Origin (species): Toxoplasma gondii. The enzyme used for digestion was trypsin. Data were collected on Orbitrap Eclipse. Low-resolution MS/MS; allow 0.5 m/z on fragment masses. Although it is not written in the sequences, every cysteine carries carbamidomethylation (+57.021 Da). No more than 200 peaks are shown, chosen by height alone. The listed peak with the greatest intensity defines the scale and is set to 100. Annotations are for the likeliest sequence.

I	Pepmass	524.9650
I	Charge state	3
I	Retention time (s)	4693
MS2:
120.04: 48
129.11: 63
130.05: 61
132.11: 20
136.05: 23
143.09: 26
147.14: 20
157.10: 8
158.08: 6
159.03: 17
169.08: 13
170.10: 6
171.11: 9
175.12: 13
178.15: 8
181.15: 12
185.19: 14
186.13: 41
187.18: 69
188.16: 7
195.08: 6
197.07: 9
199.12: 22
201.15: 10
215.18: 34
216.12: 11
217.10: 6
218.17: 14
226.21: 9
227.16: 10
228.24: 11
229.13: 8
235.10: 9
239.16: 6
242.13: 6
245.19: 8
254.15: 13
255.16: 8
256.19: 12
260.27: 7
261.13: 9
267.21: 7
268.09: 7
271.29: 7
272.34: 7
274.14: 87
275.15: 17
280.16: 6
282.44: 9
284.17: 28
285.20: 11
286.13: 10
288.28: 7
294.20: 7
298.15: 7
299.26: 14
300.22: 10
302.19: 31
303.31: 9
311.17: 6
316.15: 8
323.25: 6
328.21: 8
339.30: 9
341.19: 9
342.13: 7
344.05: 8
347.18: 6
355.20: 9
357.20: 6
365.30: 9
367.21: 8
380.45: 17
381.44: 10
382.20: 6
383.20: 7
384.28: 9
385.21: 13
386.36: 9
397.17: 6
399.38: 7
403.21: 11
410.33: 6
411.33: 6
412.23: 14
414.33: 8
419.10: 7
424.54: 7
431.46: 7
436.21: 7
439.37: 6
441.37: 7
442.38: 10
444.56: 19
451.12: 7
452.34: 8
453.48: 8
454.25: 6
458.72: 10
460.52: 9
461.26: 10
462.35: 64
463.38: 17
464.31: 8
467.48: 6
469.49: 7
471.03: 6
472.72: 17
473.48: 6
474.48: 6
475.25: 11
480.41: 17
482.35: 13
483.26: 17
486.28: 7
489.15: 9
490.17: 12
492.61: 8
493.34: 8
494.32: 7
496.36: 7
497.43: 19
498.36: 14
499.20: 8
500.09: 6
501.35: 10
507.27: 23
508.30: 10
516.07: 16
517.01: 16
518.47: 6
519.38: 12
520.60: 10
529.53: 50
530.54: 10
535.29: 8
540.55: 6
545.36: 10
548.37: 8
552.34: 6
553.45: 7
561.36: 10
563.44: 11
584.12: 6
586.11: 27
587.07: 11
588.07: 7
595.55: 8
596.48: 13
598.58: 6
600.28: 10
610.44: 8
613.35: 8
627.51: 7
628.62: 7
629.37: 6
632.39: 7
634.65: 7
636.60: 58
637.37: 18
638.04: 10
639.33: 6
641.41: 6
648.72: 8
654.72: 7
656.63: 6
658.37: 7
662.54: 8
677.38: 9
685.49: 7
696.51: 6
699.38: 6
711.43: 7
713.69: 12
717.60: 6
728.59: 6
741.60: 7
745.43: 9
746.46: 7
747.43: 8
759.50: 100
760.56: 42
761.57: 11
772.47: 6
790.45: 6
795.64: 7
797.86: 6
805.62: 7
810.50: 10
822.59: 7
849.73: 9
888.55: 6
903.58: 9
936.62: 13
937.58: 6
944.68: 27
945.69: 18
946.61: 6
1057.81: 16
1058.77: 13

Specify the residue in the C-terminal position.
It is lysine (K).

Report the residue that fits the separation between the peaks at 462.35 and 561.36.
The interval measures 99.01 and matches valine (V), residue mass 99.07.

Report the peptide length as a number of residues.
Peptide length = 14 residues.

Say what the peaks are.
147.14 -> y1+; 218.17 -> y2+; 365.30 -> y3+; 462.35 -> y4+; 561.36 -> y5+; 662.54 -> y6+; 759.50 -> y7+; 380.45 -> y7++; 444.56 -> y8++; 944.68 -> y9+; 529.53 -> y10++; 586.11 -> y11++; 636.60 -> y12++; 302.19 -> b2+; 403.21 -> b3+; 629.37 -> b5+; 129.11 -> y1-H2O+; 201.15 -> y2-NH3+; 284.17 -> b2-H2O+; 274.14 -> a2+; 120.04 -> immonium F; 463.38 -> y4+ iso1; 760.56 -> y7+ iso1; 945.69 -> y9+ iso1

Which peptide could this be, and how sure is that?
DWTIIGKPTVPFAK (0.99)